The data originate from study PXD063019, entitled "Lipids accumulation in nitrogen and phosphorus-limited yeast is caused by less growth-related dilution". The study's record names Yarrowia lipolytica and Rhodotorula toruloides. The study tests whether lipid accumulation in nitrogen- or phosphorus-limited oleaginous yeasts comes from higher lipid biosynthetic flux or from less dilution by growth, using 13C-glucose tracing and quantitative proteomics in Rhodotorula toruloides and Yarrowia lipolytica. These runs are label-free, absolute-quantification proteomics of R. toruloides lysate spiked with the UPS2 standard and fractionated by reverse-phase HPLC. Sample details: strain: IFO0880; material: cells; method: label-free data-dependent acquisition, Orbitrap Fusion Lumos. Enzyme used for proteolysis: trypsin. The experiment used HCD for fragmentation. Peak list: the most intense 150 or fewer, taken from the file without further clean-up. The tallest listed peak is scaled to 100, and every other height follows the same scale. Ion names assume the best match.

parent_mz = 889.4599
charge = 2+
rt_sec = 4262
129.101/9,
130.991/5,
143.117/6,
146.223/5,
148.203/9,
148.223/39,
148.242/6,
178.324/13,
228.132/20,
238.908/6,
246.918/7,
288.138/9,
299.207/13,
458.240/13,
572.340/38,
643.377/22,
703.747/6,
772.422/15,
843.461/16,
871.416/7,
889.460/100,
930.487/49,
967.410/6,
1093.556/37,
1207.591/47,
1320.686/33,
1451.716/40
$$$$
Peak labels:
m/z 572.340: y6
m/z 643.377: y7
m/z 772.422: y8
m/z 843.461: y9
m/z 930.487: y10
m/z 1093.556: y11
m/z 1207.591: y12
m/z 1320.686: y13
m/z 1451.716: y14
m/z 228.132: b3
m/z 458.240: b5
m/z 129.101: y1-H2O
m/z 143.117: a2
m/z 889.460: precursor^2
m/z 288.138: int GVM
Ranking: {"GIGVMLNYSAEAPLGSAK": "confident, 99%"}
Mods: none | Molecular formula: C78H128N20O25S | Calculated mass: 1776.9080 Da | Matched intensity: 79% | Order not shown by the fragments: G1-G3, P13-K18